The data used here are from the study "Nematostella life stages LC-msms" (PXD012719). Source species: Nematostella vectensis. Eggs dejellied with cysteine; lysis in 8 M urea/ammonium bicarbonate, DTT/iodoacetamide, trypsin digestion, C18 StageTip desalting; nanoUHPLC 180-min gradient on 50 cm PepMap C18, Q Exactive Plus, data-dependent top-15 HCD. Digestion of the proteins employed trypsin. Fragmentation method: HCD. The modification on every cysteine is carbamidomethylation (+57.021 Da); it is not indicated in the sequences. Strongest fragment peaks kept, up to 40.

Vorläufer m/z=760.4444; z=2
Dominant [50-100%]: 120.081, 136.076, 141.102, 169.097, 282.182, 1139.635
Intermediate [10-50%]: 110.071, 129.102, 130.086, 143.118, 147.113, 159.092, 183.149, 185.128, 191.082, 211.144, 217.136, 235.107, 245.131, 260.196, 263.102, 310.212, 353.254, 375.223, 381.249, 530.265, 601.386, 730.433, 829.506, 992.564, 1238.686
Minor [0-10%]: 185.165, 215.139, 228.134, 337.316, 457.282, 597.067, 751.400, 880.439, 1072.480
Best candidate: APLVFYVELLDIK - 99%
Precursor mass error: +2.9 ppm
Intensity explained: 77%
Bonds covered: 10 of 12
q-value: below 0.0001
Species: Nematostella vectensis
Measured neutral mass: 1518.874 Da
Assignments: 120.081 is imm(F); 129.102 is y1-H2O; 130.086 is y1-NH3; 136.076 is imm(Y); 141.102 is a2; 147.113 is y1; 169.097 is b2; 183.149 is internal-PL-CO; 211.144 is internal-PL; 260.196 is y2; 282.182 is b3; 310.212 is internal-PLV; 353.254 is a4; 375.223 is y3; 381.249 is b4; 457.282 is internal-PLVF; 601.386 is y5; 730.433 is y6; 829.506 is y7; 992.564 is y8; 1139.635 is y9